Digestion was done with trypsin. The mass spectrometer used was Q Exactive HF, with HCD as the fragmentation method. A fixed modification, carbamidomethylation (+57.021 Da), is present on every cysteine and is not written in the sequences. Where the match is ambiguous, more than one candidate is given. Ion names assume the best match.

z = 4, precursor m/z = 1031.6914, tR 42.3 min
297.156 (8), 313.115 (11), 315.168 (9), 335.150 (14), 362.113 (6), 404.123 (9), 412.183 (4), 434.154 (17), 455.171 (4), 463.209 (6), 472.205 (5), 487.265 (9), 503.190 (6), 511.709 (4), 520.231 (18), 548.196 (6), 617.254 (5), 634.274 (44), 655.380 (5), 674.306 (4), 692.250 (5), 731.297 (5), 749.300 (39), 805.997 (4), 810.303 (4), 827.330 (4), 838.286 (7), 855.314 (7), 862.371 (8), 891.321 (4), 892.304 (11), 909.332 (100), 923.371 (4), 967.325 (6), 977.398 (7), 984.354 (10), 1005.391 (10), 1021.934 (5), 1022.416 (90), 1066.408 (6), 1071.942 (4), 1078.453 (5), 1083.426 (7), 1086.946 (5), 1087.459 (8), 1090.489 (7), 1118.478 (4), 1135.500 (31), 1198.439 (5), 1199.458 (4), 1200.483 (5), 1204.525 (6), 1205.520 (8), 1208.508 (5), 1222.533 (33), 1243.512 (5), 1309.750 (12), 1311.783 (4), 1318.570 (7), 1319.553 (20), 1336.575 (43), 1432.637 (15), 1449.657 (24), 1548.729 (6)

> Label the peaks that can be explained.
297.156 [int LNS-18], 315.168 [int LNS], 335.150 [y2], 362.113 [int CNS], 404.123 [int NEC], 434.154 [b3], 455.171 [y7^2+], 463.209 [y3], 472.205 [int DINE], 503.190 [int NECV], 511.709 [y8^2+], 520.231 [y4], 548.196 [b4], 634.274 [y5], 692.250 [b6], 731.297 [y6-18], 749.300 [y6], 838.286 [b7-17], 855.314 [b7], 891.321 [y7-18], 892.304 [y7-17], 909.332 [y7], 923.371 [b16^2+], 967.325 [b8-17], 984.354 [b8], 1005.391 [y8-17], 1022.416 [y8], 1066.408 [b9-17], 1083.426 [b9], 1086.946 [b19^2+], 1090.489 [y18^2+], 1118.478 [y9-17], 1135.500 [y9], 1204.525 [y10-18], 1205.520 [y10-18 13C], 1208.508 [b21^2+], 1222.533 [y10], 1318.570 [y11-18], 1319.553 [y11-17], 1336.575 [y11], 1432.637 [y12-17], 1449.657 [y12], 1548.729 [y13]

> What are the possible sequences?
CICNSGYEVDSTGKNCVDINECVLNSLLCDNGQCR (high)